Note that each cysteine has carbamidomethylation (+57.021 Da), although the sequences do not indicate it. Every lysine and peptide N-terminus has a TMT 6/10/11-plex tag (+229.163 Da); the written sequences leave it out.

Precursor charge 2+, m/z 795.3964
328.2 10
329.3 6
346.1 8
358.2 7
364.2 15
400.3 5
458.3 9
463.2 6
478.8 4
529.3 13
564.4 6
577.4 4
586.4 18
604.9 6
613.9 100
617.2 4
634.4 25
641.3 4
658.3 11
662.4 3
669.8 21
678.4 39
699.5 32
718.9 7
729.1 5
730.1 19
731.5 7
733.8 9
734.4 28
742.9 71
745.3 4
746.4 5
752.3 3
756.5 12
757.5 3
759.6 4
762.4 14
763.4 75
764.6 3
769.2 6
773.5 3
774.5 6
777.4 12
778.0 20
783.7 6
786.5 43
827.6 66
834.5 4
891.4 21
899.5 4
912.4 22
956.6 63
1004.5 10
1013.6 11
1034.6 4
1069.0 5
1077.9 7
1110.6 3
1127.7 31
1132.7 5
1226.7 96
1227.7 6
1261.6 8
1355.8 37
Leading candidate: VEQLGAEGNVEES [near certain]
Mods: only the fixed ones
Formula: C63[13C]4H109N16[15N]O27
Calculated mass: 1588.7783 Da
Mass error: -0.1 ppm
Matched intensity: 56%
Backbone bonds with an ion: 11 of 12
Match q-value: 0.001
Organism: Homo sapiens
Precursor neutral mass: 1588.778 Da
Termini: one end was not made by the enzyme
Ions assigned: 329.3 -> b1+ | 346.1 -> y3-H2O+ | 364.2 -> y3+ | 458.3 -> b2+ | 463.2 -> y4+ | 577.4 -> y5+ | 586.4 -> b3+ | 617.2 -> y6-NH3+ | 634.4 -> y6+ | 699.5 -> b4+ | 745.3 -> y7-H2O+ | 746.4 -> y7-NH3+ | 756.5 -> b5+ | 757.5 -> b5+ isotope | 763.4 -> y7+ | 764.6 -> y7+ isotope | 786.5 -> prec-H2O++ | 827.6 -> b6+ | 834.5 -> y8+ | 891.4 -> y9+ | 956.6 -> b7+ | 1004.5 -> y10+ | 1013.6 -> b8+ | 1110.6 -> b9-NH3+ | 1127.7 -> b9+ | 1132.7 -> y11+ | 1226.7 -> b10+ | 1227.7 -> b10+ isotope | 1261.6 -> y12+ | 1355.8 -> b11+

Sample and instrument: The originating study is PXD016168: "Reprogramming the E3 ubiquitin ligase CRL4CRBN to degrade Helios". Source organism: Homo sapiens. Recorded for this sample: run type: fraction series; strain: Jurkat; material: cells; health: T-cell acute lymphoblastic leukemia cell line; time: 4 hours; tmt channels: vehicle (DMSO) x3, ALV1 1 µM, ALV2 1 µM; fraction: 11. The peptides result from digestion with trypsin. For these measurements the instrument was Orbitrap Fusion Lumos and fragmentation was done by CID. The fragment scans are low resolution (about ±0.5 m/z).